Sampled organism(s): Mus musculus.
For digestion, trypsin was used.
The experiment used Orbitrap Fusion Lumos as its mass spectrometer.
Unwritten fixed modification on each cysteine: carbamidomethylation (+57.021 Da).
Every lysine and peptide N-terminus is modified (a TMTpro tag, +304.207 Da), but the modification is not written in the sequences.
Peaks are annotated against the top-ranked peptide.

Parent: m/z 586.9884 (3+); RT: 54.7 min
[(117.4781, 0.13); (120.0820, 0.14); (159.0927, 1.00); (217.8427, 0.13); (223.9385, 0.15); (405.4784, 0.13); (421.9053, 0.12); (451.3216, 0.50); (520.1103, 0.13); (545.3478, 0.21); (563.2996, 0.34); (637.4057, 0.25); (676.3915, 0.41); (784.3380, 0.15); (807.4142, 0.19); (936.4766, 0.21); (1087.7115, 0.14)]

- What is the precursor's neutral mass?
  Neutral mass = 3 × (m/z − 1.00728) = 1757.943 Da.

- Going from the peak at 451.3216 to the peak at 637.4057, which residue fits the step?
  The peaks are 186.0841 apart, matching tryptophan (W) with residue mass 186.0793.

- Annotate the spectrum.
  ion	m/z
imm(W)	159.0927
y1	451.3216
b3	676.3915
b2	563.2996
y2	637.4057
b5	936.4766
b4	807.4142

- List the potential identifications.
  EELMEWWK
Match probability: 0.99
Lower-ranked matches: none in contention